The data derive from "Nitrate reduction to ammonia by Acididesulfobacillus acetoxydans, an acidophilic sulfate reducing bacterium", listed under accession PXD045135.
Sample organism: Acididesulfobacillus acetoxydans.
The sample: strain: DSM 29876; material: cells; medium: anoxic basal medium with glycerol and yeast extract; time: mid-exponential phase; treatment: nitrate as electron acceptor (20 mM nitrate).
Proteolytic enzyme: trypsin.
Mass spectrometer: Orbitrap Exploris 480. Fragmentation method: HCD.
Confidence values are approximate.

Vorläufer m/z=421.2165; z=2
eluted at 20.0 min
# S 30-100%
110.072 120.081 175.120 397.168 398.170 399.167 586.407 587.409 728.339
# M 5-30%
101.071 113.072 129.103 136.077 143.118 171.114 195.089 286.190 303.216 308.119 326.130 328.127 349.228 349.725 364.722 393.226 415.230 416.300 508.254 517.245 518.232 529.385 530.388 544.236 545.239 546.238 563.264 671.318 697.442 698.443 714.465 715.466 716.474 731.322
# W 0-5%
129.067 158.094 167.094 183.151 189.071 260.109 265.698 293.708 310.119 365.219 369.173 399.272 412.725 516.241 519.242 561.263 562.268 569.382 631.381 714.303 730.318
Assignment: LGYDFAR (very high)
Chemical formula: C39H56N10O11 | Calculated mass: 840.4130 Da | Explained intensity: 34% | Bonds covered: 5 of 6 | Protein: MazG-like family (DEACI_0415, A0A8S0XUV9) | Residues: 61-67 | Precursor neutral mass: 840.418 Da | Order taken from the database: F5-A6
Annotated peaks: 120.081 is imm F, 136.077 is imm Y, 143.118 is a2, 158.094 is y1-NH3, 171.114 is b2, 175.120 is y1, 393.226 is y3, 508.254 is y4, 671.318 is y5, 728.339 is y6
Likely also present: HGMAFQGLLKR/3 at m/z 419.90, with 195.089 is b2, 303.216 is y2, 326.130 is b3, 397.168 is b4, 416.300 is y3, 529.385 is y4, 544.236 is b5, 586.407 is y5, 714.465 is y6